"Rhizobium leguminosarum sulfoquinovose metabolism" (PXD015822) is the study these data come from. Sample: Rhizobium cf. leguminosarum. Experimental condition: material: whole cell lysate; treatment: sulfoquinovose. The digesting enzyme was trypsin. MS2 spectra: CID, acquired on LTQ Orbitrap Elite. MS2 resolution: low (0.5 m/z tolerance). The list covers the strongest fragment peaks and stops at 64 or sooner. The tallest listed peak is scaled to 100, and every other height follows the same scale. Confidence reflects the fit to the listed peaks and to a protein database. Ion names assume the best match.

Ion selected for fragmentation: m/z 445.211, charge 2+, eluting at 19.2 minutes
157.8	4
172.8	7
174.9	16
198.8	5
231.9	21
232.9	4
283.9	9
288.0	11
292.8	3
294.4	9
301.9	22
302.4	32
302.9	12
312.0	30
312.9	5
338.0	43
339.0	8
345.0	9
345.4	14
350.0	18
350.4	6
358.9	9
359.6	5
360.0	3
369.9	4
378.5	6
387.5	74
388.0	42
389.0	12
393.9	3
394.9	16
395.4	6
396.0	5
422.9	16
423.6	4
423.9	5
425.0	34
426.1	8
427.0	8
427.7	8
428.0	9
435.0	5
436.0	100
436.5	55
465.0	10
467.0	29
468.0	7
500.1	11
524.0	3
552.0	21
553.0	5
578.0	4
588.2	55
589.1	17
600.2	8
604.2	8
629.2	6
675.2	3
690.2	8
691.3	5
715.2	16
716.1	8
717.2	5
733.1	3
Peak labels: 174.9 = y1, 312.0 = y2, 425.0 = y3, 588.2 = y4, 358.9 = y5^2+, 387.5 = y6^2+, 301.9 = b3, 465.0 = b4, 578.0 = b5, 715.2 = b6, 283.9 = b3-18, 436.0 = parent-18^2+, 426.1 = y3 iso1, 589.1 = y4 iso1, 716.1 = b6 iso1
Peptide call: DGEYLHR - 98%
Elemental formula: C38H56N12O13
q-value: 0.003
Order not fixed by the main ion series: none